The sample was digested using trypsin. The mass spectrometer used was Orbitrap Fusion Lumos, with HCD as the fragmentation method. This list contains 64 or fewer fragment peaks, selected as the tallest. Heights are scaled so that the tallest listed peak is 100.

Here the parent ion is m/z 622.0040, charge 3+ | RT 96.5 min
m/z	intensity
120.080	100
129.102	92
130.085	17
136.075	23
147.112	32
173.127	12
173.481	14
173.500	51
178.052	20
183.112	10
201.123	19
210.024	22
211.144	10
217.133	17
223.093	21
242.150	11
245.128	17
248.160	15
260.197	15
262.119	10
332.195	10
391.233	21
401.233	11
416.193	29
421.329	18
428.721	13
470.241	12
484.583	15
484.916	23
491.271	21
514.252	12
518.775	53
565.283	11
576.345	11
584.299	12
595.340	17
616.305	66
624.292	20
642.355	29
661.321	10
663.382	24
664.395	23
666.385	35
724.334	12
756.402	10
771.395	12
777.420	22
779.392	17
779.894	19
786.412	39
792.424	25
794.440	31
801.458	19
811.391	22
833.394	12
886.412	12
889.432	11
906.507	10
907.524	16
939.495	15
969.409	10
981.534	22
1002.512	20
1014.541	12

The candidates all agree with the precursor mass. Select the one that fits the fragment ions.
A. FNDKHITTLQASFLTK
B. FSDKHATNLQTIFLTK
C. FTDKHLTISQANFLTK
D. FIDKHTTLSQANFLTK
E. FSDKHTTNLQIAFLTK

A, FNDKHITTLQASFLTK. Count the b and y ions that match: 8 for A, 2 for B, 2 for C, 2 for D and 2 for E.

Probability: 0.99
Fragment matches: 147.112 [y1], 248.160 [y2], 595.340 [y5], 666.385 [y6], 794.440 [y7], 907.524 [y8], 262.119 [b2], 428.721 [b7^2+], 129.102 [y1-H2O], 130.085 [y1-NH3], 777.420 [y7-NH3], 624.292 [b5-H2O], 470.241 [b8-H2O^2+], 120.080 [immonium F]